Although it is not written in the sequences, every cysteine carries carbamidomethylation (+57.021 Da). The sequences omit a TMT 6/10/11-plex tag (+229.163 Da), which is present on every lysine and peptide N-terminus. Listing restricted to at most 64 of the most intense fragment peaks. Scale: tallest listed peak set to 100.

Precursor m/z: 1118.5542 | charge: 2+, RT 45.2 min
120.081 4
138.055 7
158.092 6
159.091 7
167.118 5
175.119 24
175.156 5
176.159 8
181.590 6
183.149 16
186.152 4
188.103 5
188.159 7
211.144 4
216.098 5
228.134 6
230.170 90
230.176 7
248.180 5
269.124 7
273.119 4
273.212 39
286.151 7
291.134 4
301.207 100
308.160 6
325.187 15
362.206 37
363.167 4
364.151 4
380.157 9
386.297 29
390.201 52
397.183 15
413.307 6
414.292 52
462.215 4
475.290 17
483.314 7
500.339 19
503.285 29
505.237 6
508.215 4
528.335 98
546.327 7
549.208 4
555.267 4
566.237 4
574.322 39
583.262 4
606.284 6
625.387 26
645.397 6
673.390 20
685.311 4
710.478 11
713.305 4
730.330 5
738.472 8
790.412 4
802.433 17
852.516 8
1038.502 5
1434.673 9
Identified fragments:
ion	m/z
tag ion	230.170
b1	390.201
b3	574.322
a1	362.206
b2	503.285
y1	175.119
b4	673.390
b5	802.433
a2	475.290
internal PGNQ	397.183
y13	1434.673
internal PGN	269.124
a3	546.327
immonium W	159.091
a4	645.397
y5	505.237
y6	606.284
y1-NH3	158.092
y9	1038.502
internal GSA	216.098
internal PGNQWF	730.330
y2-NH3	273.119
internal QWF	462.215
internal PGNQW	583.262
immonium F	120.081
Proposed sequence: CIAVEPGNQWFVTGSADR
Match probability: 0.99
Calculated mass: 2235.0945 Da
Precursor error: -0.3 ppm
Matched intensity: 43%
Bonds covered: 9 of 17
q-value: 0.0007
Protein: Pleiotropic regulator 1 (Plrg1, Q9WUC8)
Location: 209-226
Taxon: Rattus norvegicus

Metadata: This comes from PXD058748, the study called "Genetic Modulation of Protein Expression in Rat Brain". The sample was obtained from Rattus norvegicus. The sample: material: whole brain. Digest: trypsin. Fragmentation by HCD; spectra measured on Orbitrap Fusion.